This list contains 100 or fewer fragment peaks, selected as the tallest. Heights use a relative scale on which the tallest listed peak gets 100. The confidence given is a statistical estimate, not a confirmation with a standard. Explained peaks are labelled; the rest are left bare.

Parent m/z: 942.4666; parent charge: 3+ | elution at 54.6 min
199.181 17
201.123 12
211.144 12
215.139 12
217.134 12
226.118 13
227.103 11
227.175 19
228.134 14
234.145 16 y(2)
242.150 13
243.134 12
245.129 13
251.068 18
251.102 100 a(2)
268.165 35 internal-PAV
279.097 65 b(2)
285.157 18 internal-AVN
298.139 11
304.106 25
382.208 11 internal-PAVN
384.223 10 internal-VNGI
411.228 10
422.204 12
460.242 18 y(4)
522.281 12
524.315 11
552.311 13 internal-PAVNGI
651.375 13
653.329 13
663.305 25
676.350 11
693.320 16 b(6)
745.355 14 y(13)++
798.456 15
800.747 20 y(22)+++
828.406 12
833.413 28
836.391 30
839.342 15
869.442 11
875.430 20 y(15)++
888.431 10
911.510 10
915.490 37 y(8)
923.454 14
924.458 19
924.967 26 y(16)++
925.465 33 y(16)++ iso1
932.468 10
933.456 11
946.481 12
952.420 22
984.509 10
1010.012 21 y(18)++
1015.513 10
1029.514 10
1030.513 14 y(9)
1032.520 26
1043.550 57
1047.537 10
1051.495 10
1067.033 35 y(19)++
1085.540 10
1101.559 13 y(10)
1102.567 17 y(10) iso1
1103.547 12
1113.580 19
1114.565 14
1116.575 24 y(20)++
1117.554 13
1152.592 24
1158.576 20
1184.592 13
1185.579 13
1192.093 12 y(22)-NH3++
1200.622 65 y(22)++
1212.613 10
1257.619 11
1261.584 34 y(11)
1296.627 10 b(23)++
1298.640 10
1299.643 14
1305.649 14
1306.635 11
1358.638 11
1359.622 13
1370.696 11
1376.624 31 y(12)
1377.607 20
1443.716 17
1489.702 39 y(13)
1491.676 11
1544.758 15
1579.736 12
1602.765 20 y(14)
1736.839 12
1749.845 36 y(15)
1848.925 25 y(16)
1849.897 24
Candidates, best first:
1) DYFPAVNGIVFIIDC[+57.0215]ADGERLPESK (0.99)
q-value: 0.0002; Precursor neutral mass: 2824.378 Da; Order not fixed by the main ion series: D1-Y2, P4-A5, G8-I9, G18-L21, P22-E23, S24-K25

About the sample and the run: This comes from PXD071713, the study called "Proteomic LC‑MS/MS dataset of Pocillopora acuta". Organism of origin: Pocillopora acuta. Experimental condition: material: whole larvae (pool of 10); time: planula larva. Digestion of the proteins employed trypsin. Mass spectrometer Q Exactive HF, fragmentation HCD.